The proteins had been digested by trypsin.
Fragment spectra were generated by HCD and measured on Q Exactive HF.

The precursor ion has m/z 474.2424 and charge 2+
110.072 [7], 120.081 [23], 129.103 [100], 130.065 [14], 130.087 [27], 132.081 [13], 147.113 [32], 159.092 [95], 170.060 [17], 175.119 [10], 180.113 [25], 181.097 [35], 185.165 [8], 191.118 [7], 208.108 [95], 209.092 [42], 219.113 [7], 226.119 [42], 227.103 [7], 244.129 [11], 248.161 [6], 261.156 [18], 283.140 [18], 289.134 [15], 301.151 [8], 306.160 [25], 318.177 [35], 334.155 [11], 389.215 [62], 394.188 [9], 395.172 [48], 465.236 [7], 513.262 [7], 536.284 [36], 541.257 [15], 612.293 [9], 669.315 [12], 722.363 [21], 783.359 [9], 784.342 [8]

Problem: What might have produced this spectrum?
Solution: QPWFAGNK
Assignment confidence: near certain

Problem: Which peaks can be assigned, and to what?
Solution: 120.08 (imm(F)) | 129.10 (y1-H2O) | 130.09 (y1-NH3) | 147.11 (y1) | 159.09 (imm(W)) | 191.12 (internal FA-CO) | 208.11 (b2-H2O) | 209.09 (b2-NH3) | 219.11 (internal FA) | 226.12 (b2) | 244.13 (y2-NH3) | 261.16 (y2) | 301.15 (y3-NH3) | 306.16 (internal WF-CO) | 318.18 (y3) | 334.16 (internal WF) | 389.22 (y4) | 394.19 (b3-H2O) | 395.17 (b3-NH3) | 465.24 (prec-H2O^2) | 536.28 (y5) | 541.26 (b4-H2O) | 612.29 (b5-H2O) | 669.32 (b6-H2O) | 722.36 (y6) | 783.36 (b7-H2O) | 784.34 (b7-NH3)

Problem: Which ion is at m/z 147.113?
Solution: The ion observed at m/z 147.113 is y1. It represents the last residue (K), charge 1+.

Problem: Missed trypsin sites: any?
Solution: Missed sites: 0.

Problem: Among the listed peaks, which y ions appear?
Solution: y1, y2, y3, y4, y5 and y6.